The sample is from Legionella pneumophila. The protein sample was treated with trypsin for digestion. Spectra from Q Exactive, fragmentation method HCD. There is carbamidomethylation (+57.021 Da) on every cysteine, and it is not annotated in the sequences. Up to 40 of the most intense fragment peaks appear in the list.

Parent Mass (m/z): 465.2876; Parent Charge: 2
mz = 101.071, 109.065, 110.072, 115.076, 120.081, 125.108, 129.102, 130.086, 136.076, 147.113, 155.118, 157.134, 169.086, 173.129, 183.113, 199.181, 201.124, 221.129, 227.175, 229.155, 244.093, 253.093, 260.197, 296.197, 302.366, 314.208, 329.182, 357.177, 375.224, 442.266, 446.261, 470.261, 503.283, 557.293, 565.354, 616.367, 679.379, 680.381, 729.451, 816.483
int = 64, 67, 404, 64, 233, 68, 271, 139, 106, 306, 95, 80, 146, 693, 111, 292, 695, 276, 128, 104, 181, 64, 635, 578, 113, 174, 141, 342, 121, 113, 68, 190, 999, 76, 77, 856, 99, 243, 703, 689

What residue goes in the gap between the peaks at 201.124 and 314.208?
The match is leucine or isoleucine (L/I): gap 113.084, residue mass 113.084.

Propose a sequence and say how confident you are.
LSLLGADIK
Certainty: 99%
Next best: none close

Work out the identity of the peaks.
[(129.102, "y1-H2O"), (130.086, "y1-NH3"), (147.113, "y1"), (173.129, "a2"), (183.113, "b2-H2O"), (199.181, "LL-CO internal"), (201.124, "b2"), (227.175, "LL internal"), (244.093, "GAD internal"), (260.197, "y2"), (296.197, "b3-H2O"), (314.208, "b3"), (357.177, "LGAD internal"), (375.224, "y3"), (446.261, "y4"), (503.283, "y5"), (616.367, "y6"), (729.451, "y7"), (816.483, "y8")]

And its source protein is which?
UDP-N-acetylglucosamine 1-carboxyvinyltransferase (murA, Q5ZX85), residues 409 to 417.

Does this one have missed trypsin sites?
Zero missed sites.

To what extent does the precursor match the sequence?
The expected m/z is 465.2869, making the error +1.4 ppm.

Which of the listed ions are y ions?
y1, y2, y3, y4, y5, y6, y7 and y8.